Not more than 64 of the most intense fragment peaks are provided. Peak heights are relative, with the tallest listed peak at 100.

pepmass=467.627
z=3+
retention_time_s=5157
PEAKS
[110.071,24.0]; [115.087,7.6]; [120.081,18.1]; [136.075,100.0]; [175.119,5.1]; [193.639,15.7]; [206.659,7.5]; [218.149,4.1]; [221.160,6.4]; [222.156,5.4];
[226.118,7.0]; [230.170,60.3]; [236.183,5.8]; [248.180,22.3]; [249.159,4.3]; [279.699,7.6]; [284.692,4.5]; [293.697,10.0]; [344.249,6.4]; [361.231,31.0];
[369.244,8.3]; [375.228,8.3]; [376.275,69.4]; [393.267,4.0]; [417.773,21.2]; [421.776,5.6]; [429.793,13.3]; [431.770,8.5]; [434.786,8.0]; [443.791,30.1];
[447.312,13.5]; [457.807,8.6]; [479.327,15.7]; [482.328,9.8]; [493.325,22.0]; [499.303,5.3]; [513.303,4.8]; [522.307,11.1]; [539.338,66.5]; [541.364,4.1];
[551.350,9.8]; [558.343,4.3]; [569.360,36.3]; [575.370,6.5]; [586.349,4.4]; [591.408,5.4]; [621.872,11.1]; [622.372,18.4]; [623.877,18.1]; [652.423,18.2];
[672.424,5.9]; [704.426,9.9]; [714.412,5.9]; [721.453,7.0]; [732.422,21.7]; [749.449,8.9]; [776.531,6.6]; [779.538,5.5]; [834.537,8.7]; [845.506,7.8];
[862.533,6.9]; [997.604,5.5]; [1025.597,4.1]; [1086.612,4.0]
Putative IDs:
* [TMT6plex]-RISYLYK[TMT6plex]	99%
Chemical formula: C61[13C]8H111N13[15N]2O15; Calculated mass: 1399.8593 Da; Backbone bonds with an ion: 5 of 6; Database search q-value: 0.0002; Precursor neutral mass: 1399.859 Da; Order not fixed by the main ion series: I2-S3
Marked peaks:
* 376.28 = y1+ +K[TMT6plex]
* 539.34 = y2+ +Y
* 652.42 = y3+ +L
* 193.64 = b1++ +[TMT6plex]-R
* 293.70 = b3++ +IS
* 749.45 = b4+ +Y
* 375.23 = b4++
* 862.53 = b5+ +L
* 431.77 = b5++
* 1025.60 = b6+ +Y
* 513.30 = b6++
* 522.31 = y2-NH3+
* 499.30 = y6-H2O++
* 482.33 = b2-NH3+
* 569.36 = b3-NH3+
* 284.69 = b3-H2O++
* 732.42 = b4-NH3+
* 845.51 = b5-NH3+
* 721.45 = a4+
* 834.54 = a5+
* 997.60 = a6+
* 136.08 = imm(Y)
* 230.17 = cleaved tag

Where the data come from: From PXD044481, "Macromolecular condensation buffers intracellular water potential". Species: Mus musculus. Sample conditions: material: primary lung fibroblasts; tmt channels: control, hypoosmotic, hyperosmotic, low temperature, high temperature (duplicates) mixed in one run. Protease for the digest: trypsin. Fragmentation was carried out by HCD, with Q Exactive as the instrument.